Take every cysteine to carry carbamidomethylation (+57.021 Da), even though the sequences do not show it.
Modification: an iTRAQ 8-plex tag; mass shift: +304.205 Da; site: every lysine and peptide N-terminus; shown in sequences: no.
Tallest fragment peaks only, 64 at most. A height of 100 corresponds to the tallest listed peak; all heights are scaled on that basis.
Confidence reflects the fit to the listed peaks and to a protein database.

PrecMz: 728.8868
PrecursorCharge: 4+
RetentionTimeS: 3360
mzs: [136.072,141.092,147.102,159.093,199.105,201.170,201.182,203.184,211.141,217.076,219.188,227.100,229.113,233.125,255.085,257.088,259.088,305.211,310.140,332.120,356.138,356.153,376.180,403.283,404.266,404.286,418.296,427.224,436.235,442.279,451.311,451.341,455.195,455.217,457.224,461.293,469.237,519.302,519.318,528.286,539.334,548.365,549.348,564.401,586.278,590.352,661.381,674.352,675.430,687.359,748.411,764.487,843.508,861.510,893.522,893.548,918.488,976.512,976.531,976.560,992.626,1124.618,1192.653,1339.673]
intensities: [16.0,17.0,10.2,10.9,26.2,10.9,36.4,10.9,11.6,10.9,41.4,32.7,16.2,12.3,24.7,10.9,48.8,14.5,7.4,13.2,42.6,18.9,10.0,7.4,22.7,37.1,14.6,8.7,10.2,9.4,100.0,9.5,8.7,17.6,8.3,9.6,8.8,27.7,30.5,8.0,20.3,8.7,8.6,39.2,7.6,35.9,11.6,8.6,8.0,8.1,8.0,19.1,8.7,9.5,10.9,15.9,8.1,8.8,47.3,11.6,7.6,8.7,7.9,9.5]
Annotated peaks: y1 at 451.311, y2 at 564.401, y4 at 764.487, y5 at 893.522, b1 at 404.286, b2 at 519.302, b3 at 590.352, b4 at 661.381, b5 at 748.411, b6 at 861.510, b7 at 976.531, b10 at 1339.673, y3-H2O at 675.430, int PEEV at 455.217, cleaved tag at 305.211
Proposed sequence: VN[+0.9840]AASLDFSEILPEEVEAELK
Match probability: 98%
Monoisotopic mass: 2911.5528 Da
Mass error: -11.9 ppm
Share of listed intensity explained: 35%
Backbone bonds with an ion: 12 of 20
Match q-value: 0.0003
Neutral mass: 2911.518 Da
Order taken from the database: F8-E10, I11-V16, A18-E19

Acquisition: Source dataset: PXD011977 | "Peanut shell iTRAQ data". The material is from Arachis hypogaea. Sample details: run type: fraction series; material: shell; extract: high-pH reversed-phase peptide fraction; itraq channels: mixed treatment conditions. Cleavage enzyme: trypsin. Analysis was carried out on TripleTOF 5600.